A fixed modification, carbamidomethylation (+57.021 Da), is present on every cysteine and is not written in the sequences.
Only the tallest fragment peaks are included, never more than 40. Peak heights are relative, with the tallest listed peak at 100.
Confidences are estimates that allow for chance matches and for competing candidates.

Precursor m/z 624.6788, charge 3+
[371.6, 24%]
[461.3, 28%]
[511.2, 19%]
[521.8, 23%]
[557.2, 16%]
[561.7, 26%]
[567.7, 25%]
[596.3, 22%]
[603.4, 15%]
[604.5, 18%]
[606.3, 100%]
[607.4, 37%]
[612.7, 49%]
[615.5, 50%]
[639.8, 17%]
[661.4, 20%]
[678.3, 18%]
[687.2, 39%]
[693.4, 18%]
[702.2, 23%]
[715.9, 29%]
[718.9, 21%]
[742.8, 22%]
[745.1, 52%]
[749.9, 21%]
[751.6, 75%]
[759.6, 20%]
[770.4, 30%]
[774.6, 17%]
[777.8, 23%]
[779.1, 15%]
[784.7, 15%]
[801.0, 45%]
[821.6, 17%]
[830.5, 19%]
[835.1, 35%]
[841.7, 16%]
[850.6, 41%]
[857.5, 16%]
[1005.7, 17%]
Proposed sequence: ATVVAPNLFEAGQLSGLGK (confidence 90%)
Modified residues: none | Molecular formula: C84H138N22O26 | Calculated mass: 1871.0153 Da | Precursor mass error: -0.4 ppm | Matched intensity: 31% | Protein: pyridoxal kinase (thiD, A0A0H3K777) | Residues: 133-151 | Neutral mass: 1871.015 Da | Stretches of unproven order: A1-T2, P6-E10, G12-L14, G16-L17, G18-K19
Labelled peaks:
[371.6, 24%] "?"
[461.3, 28%] "y5"
[511.2, 19%] "?"
[521.8, 23%] "b10++"
[557.2, 16%] "?"
[561.7, 26%] "?"
[567.7, 25%] "?"
[596.3, 22%] "?"
[603.4, 15%] "?"
[604.5, 18%] "?"
[606.3, 100%] "?"
[607.4, 37%] "?"
[612.7, 49%] "?"
[615.5, 50%] "?"
[639.8, 17%] "?"
[661.4, 20%] "?"
[678.3, 18%] "?"
[687.2, 39%] "?"
[693.4, 18%] "?"
[702.2, 23%] "?"
[715.9, 29%] "y14++"
[718.9, 21%] "?"
[742.8, 22%] "?"
[745.1, 52%] "?"
[749.9, 21%] "b15++"
[751.6, 75%] "y15++"
[759.6, 20%] "y8"
[770.4, 30%] "?"
[774.6, 17%] "?"
[777.8, 23%] "?"
[779.1, 15%] "?"
[784.7, 15%] "?"
[801.0, 45%] "y16++"
[821.6, 17%] "?"
[830.5, 19%] "y9"
[835.1, 35%] "b17++"
[841.7, 16%] "y17-H2O++"
[850.6, 41%] "y17++"
[857.5, 16%] "?"
[1005.7, 17%] "?"

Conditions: The sample comes from Staphylococcus aureus subsp. aureus str. Newman. Cleaved with trypsin. The peptide ions were fragmented by CID. Fragment m/z values are accurate only to about 0.5.